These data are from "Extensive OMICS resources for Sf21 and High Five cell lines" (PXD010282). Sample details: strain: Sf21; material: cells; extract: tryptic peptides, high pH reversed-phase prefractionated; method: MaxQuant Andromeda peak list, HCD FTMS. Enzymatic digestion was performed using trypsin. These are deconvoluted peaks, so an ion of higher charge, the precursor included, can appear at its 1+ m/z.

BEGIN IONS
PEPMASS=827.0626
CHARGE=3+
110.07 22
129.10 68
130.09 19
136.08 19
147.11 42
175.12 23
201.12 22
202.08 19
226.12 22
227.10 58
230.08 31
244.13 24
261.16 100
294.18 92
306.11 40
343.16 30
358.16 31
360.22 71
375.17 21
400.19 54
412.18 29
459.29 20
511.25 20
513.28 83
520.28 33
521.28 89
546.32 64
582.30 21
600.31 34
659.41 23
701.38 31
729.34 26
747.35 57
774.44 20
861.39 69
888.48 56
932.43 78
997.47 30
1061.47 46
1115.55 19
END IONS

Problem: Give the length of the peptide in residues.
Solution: Residues: 22.

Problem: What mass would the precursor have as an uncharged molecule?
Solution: 2478.166 Da = 3 × (m/z − 1.00728).

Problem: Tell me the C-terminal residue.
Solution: K (lysine).

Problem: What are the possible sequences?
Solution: {"RNEISM[+15.9949]NAETDNSINDISVVNK": "99%"}

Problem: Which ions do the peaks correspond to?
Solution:
mz,ion
147.11,y1
261.16,y2
360.22,y3
459.29,y4
546.32,y5
659.41,y6
774.44,y7
888.48,y8
400.19,b3
513.28,b4
600.31,b5
747.35,b6
861.39,b7
932.43,b8
1061.47,b9
129.10,y1-H2O
130.09,y1-NH3
244.13,y2-NH3
582.30,b5-H2O
729.34,b6-H2O
997.47,b9-CH4SO
201.12,internal-IS
202.08,internal-NS
230.08,internal-DN
343.16,internal-IND

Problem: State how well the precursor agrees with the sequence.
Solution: By calculation the m/z is 827.0625, which means an error of +0.1 ppm.